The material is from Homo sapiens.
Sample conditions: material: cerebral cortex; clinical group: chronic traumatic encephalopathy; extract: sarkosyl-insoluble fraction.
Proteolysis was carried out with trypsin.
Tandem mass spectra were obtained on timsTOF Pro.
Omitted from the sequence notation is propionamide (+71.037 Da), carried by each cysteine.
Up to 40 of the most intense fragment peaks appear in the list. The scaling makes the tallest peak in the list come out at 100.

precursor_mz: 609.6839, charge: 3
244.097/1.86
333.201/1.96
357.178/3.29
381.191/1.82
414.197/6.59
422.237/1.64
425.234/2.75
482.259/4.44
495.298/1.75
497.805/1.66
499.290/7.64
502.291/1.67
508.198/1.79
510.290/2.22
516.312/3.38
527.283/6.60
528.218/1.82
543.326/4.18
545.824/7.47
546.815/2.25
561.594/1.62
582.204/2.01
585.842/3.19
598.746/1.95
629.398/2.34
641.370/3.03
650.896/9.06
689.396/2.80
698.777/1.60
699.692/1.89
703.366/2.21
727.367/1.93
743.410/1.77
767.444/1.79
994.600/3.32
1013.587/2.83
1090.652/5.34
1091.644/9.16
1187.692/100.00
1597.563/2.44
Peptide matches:
1. AVENLIPPVQHILLDR - 0.90
Mods: none
Calculated monoisotopic mass: 1826.0414 Da
Matched intensity: 68%
Cleavages seen: 6 of 15
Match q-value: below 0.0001
From protein: WD repeat-containing protein 7 (WDR7, Q9Y4E6)
Species: Homo sapiens
Observed mass: 1826.030 Da
Residues whose order the peaks leave open: A1-N4, P8-H11, L13-R16
Fragment annotation:
357.178  int(ENL)
414.197  b4
499.290  y4-NH3
516.312  y4
527.283  b5
545.824  y9++
585.842  y10-NH3++
629.398  y5
650.896  y11++
1090.652  y9
1187.692  y10